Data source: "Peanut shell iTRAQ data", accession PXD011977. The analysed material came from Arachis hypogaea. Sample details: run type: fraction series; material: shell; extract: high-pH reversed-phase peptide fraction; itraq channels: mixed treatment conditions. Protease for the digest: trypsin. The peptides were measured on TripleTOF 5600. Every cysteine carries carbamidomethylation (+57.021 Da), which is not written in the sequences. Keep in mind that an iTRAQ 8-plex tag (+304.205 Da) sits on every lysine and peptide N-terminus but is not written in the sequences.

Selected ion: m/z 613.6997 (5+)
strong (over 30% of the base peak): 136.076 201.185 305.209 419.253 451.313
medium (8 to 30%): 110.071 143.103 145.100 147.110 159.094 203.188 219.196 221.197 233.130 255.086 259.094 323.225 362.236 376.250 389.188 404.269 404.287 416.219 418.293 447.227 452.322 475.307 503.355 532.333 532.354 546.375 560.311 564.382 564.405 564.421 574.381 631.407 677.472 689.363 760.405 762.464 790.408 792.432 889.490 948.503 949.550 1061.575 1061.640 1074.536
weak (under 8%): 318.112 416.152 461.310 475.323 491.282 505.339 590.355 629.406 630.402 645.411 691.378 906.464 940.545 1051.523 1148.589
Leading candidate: NIMENPAWYTQYTPYQAEISQGR
Match probability: 99%
Other contenders: none close
Modifications: only the fixed ones
Precursor error: -2.7 ppm
Backbone bonds with an ion: 11 of 22
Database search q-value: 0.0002
From protein: Glycine cleavage system P protein (Ahy_B06g085827, A0A444YVR3)
Protein positions: 171-193
Taxon: Arachis hypogaea
Measured neutral mass: 3063.462 Da
Fragment matches:
m/z 447.23: y4
m/z 560.31: y5
m/z 689.36: y6
m/z 760.41: y7
m/z 1051.52: y9
m/z 1148.59: y10
m/z 419.25: b1
m/z 532.33: b2
m/z 792.43: b4
m/z 906.46: b5
m/z 1074.54: b7
m/z 136.08: imm. Y
m/z 159.09: imm. W
m/z 305.21: tag ion